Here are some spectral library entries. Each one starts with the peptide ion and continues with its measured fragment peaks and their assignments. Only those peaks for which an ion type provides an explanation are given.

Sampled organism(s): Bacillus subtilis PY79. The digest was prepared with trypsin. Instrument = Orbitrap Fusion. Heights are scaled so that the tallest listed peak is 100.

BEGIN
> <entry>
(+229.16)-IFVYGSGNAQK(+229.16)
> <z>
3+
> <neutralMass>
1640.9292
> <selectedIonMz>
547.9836
m/z	intensidade	atribuição
120.081	7.9	F immonium
136.076	40.7	Y immonium
230.171	50.2	whole tag
243.110	5.1	internal-GNA
315.260	12.9	a1
343.255	24.5	b1
376.277	94.7	y1
487.310	28.5	y2-NH3
490.324	63.3	b2
504.336	43.1	y2
561.398	13.5	a3
575.373	20.3	y3
589.393	100.0	b3
689.417	5.3	y4
724.462	7.5	a4
729.412	5.7	y5-NH3
752.457	32.3	b4
809.478	32.9	b5
868.514	6.3	a6
873.464	5.1	y7-NH3
896.510	10.1	b6
953.532	11.5	b7
1067.576	6.8	b8
END
Certainty: 99%

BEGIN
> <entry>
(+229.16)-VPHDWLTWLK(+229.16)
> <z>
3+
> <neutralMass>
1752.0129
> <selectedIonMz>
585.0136
m/z	intensidade	atribuição
110.072	10.5	H immonium
159.092	17.5	W immonium
230.171	20.6	whole tag
301.245	4.6	a1
329.240	19.5	b1
350.148	3.4	internal-PHD
376.277	28.5	y1
426.294	7.0	b2
489.362	28.1	y2
535.357	15.3	a3
563.353	25.0	b3
675.442	18.6	y3
678.380	100.0	b4
776.490	25.7	y4
836.462	19.2	a5
864.460	21.4	b5
889.574	5.7	y5
977.545	7.6	b6
1060.586	9.7	b7-H2O
END
Certainty: 99%

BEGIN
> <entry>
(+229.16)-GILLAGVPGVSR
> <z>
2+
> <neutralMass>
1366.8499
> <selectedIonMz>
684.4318
m/z	intensidade	atribuição
175.120	12.1	y1
230.171	17.5	whole tag
254.151	7.4	internal-GVP
259.198	4.3	a1
287.193	18.2	b1
341.183	3.8	internal-PGVS
372.282	18.1	a2
400.277	24.7	b2
485.367	3.6	a3
498.269	17.2	y5-NH3
513.362	26.9	b3
515.296	17.4	y5
626.446	24.0	b4
671.386	10.5	y7
697.484	14.5	b5
742.424	19.7	y8
754.505	48.3	b6
825.579	10.2	a7
853.573	20.3	b7
855.507	18.6	y9
968.592	24.0	y10
1081.677	6.6	y11
1367.862	100.0	parent
END
Certainty: 99%

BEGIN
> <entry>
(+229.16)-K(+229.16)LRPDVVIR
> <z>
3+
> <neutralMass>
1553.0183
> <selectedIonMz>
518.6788
m/z	intensidade	atribuição
158.093	3.5	y1-NH3
175.119	19.2	y1
230.171	22.5	whole tag
486.342	15.9	y4
698.411	3.6	y6
839.586	4.4	b3-NH3
856.599	3.9	b3
1051.670	21.5	b5-NH3
1068.698	60.8	b5
1150.721	10.7	b6-NH3
1167.754	15.5	b6
1249.808	5.2	b7-NH3
1266.835	17.0	b7
1554.030	100.0	parent
END
Certainty: 99%

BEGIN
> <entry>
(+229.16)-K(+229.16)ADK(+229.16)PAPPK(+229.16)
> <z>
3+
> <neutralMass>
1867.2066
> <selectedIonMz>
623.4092
m/z	intensidade	atribuição
230.171	31.8	whole tag
376.277	10.9	y1
473.330	6.8	y2
570.383	24.0	y3
587.429	3.2	b1
738.473	5.2	y5
773.494	31.2	b3
1095.724	20.9	y6
1102.757	3.0	a4
1130.753	11.7	b4
1227.806	3.4	b5
1270.848	12.0	a6
1298.842	17.7	b6
1868.218	100.0	parent
END
Certainty: 99%